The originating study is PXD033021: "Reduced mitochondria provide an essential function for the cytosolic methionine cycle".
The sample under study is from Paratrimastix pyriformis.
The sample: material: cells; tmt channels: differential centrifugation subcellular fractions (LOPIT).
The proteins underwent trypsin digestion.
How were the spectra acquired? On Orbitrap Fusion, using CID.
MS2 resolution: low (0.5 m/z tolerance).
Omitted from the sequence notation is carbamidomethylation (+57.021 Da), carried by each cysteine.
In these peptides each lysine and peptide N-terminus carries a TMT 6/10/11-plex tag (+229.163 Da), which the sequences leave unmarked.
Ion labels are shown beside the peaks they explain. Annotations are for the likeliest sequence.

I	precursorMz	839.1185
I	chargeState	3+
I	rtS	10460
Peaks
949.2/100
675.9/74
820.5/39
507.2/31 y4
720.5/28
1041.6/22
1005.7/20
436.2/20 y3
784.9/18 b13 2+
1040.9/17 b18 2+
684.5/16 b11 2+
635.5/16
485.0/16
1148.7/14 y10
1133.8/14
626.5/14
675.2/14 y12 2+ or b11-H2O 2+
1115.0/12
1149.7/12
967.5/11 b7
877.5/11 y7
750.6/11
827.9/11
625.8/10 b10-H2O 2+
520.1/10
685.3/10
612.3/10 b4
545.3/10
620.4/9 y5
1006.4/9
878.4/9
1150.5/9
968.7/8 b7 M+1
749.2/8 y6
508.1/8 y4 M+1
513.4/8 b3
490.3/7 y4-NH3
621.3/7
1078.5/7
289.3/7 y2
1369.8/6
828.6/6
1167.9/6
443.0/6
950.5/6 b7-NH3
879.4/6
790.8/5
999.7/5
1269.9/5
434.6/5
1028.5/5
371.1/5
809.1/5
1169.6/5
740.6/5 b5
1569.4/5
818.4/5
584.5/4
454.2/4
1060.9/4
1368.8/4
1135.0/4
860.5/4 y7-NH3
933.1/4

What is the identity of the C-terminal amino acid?
Arginine (R)

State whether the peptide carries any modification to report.
Yep: oxidation on M19.

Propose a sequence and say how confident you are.
LGLVQQVAETVAEAQELAM(+15.99)NR
Confidence: 99%